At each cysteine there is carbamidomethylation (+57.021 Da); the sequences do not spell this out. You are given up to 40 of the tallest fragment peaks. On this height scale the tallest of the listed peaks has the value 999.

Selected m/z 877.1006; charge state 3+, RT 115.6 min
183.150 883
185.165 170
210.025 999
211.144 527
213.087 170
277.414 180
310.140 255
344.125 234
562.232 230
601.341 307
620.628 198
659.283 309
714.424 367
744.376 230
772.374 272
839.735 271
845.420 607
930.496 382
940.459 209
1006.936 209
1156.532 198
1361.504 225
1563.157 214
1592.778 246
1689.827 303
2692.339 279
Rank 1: LPPDMFAPAPPGAEGNHTDIGGALQR
Est. probability: 0.90
Modifications: none
Chemical formula: C115H177N33O36S
Calculated monoisotopic mass: 2628.2755 Da
Precursor error: +1.7 ppm
Share of listed intensity explained: 65%
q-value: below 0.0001
From protein: SAM-dependent MTase RsmB/NOP-type domain-containing protein (LtaPh_1712800, A0A640KE08)
Location: 669-694
Species: Leishmania tarentolae
Order taken from the database: L1-P2, P3-A7, P8-A9, P11-H17, T18-D19, G21-R26
Peak annotations: 183.150 = a2+ | 845.420 = y17++ | 211.144 = b2+ | 930.496 = y9+ | 714.424 = y7+ | 659.283 = PPDMFA internal | 601.341 = y6+ | 1689.827 = y17+ | 772.374 = b7+ | 310.140 = PPD internal | 1592.778 = y16+ | 344.125 = PDM internal | 562.232 = PDMFA internal | 744.376 = a7+ | 940.459 = b9+ | 213.087 = PD internal

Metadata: The study covers Leishmania tarentolae and Trypanosoma cruzi cruzi. Proteins were digested with trypsin. MS instrument: Q Exactive | fragmentation: HCD.